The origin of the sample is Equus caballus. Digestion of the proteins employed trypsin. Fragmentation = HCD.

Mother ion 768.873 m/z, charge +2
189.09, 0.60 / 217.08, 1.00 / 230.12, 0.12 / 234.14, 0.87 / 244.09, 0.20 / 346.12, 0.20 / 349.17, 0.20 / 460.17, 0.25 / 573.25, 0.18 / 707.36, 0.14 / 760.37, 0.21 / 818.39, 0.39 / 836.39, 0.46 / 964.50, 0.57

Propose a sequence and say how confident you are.
SEENIKEEKTDSK (confident)

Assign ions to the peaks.
* 217.08 = b2
* 234.14 = y2
* 189.09 = a2
* 964.50 = y8
* 836.39 = y7
* 818.39 = y7-H2O
* 460.17 = b4
* 760.37 = p-NH3²⁺
* 346.12 = b3
* 349.17 = y3
* 244.09 = internal-EN
* 573.25 = b5
* 707.36 = y6

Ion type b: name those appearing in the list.
b2, b3, b4 and b5.